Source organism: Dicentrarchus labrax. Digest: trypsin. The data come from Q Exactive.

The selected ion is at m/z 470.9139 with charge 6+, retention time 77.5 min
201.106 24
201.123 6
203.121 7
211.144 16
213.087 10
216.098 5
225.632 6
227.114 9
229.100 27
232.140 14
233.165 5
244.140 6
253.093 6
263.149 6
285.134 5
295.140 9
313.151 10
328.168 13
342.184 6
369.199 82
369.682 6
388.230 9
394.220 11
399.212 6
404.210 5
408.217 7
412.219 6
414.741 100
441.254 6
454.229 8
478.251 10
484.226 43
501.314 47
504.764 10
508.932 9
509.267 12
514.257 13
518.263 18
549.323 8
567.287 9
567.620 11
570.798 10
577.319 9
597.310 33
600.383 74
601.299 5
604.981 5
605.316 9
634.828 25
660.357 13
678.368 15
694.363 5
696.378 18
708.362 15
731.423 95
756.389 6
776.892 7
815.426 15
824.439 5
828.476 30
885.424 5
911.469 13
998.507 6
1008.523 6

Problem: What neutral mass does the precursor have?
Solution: 2819.440 Da, where the mass equals 6 times (m/z − 1.00728).

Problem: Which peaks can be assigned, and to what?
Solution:
  201.123 int VT
  211.144 int LP
  213.087 int PD
  216.098 int SQ
  227.114 b2-NH3
  232.140 y2
  244.140 b2
  253.093 int DH
  285.134 int FH
  295.140 int PSQ-H2O
  313.151 int PSQ
  369.199 y3
  399.212 b7-H2O²⁺
  404.210 y7-NH3²⁺
  408.217 b7²⁺
  412.219 int PSQV
  454.229 int PDIQ
  478.251 b4
  484.226 y4
  504.764 y9²⁺
  514.257 b9²⁺
  518.263 b13³⁺
  549.323 a5
  567.287 b14³⁺
  567.620 b14³⁺ iso1
  570.798 b10²⁺
  577.319 b5
  597.310 y5
  601.299 int PDIQF
  604.981 b15³⁺
  605.316 b15³⁺ iso1
  634.828 b11²⁺
  660.357 b6-H2O
  678.368 b6
  694.363 y12-H2O²⁺
  696.378 y6
  708.362 b12²⁺
  776.892 b13²⁺
  815.426 b7
  824.439 y7
  911.469 y8
  1008.523 y9

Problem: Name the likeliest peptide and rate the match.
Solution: {"SRPHVTHPDIQFHFLPSQVIDHGR": "almost certain, 99%"}

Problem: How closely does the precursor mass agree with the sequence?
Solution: The m/z calculates to 470.9134, so the error is +1.0 ppm.